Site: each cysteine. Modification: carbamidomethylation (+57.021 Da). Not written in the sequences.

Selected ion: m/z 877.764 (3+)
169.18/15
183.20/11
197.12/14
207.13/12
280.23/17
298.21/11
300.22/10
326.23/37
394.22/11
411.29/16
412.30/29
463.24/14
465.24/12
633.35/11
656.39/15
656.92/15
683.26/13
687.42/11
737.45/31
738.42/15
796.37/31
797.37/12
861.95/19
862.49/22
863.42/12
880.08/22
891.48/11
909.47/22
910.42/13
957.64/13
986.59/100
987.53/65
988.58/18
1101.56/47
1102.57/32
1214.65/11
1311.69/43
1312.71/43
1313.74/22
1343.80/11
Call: YADDSMIIPVTNPLDPMAYITYK
How sure: 90%
Modifications: none; Calculated monoisotopic mass: 2630.2648 Da; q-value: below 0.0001
Labelled peaks: 207.13 = a2; 394.22 = y3-NH3; 411.29 = y3; 465.24 = b4; 656.39 = y11²⁺; 683.26 = b6; 687.42 = y5; 796.37 = b7; 797.37 = b7 13C; 861.95 = y15²⁺; 891.48 = b8-H2O; 909.47 = b8; 910.42 = b8 13C; 986.59 = y8; 987.53 = y8 13C; 1101.56 = y9; 1102.57 = y9 13C; 1214.65 = y10; 1311.69 = y11; 1312.71 = y11 13C

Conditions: The origin of the sample is Nitrosopumilus maritimus SCM1. The study asks how growth temperature and iron availability interact to shape iron requirements and iron use efficiency in the marine ammonia-oxidizing archaeon Nitrosopumilus maritimus SCM1. Cultures were grown at 23, 27 and 32 °C under low-iron (250 nM) and high-iron (1.25 µM) conditions, and whole-cell proteomes were compared. Experimental condition: strain: SCM1; material: whole cells; medium: trace metal clean medium with 1 mM ammonia. Digestion: trypsin. These spectra were measured on Orbitrap Fusion. Expect fragment mass errors of up to 0.5 m/z.